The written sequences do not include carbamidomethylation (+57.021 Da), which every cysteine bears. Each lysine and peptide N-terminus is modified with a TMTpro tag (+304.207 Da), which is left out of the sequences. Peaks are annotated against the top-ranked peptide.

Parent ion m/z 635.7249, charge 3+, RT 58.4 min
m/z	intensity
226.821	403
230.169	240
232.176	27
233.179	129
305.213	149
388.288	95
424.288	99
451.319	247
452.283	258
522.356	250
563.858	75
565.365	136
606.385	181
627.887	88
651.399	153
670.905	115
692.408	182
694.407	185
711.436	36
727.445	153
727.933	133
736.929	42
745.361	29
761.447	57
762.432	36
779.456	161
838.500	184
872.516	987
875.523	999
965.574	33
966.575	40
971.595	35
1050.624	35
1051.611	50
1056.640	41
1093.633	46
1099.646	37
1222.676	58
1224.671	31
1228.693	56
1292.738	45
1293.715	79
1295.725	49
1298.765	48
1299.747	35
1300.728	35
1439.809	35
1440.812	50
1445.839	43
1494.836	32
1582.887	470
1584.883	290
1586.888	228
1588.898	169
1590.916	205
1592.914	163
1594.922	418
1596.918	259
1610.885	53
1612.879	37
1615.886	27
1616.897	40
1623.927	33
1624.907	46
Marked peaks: 451.32 is y1 +K, 522.36 is y2 +A, 651.40 is y3 +E, 779.46 is y4 +Q, 606.39 is y5++ +K, 670.91 is y6++ +E, 727.45 is y7++ +L, 452.28 is b1 +F, 565.37 is b2 +L, 694.41 is b3 +E, 563.86 is b4++ +K, 627.89 is b5++ +Q, 692.41 is b6++ +E, 727.93 is b7++ +A, 761.45 is y4-H2O, 762.43 is y4-NH3, 424.29 is a1, 305.21 is whole tag
Likeliest peptide: FLEKQEAK (high, 99%)
Modified residues: only the fixed ones; Precursor mass error: -1.3 ppm; Matched intensity: 29%; Bond coverage: 7 of 7; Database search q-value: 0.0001; Organism: Bdellovibrio bacteriovorus; Precursor neutral mass: 1904.153 Da; Order not shown by the fragments: none

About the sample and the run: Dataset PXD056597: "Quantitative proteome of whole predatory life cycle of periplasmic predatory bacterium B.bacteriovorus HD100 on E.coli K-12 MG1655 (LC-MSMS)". Biological source: Bdellovibrio bacteriovorus HD100. Experimental condition: strain: HD100 and K-12 MG1655; material: cell pellet; genotype: wild type; medium: Ca/HEPES buffer. Cleavage enzyme: trypsin. What were the spectra measured on? Orbitrap Fusion Lumos.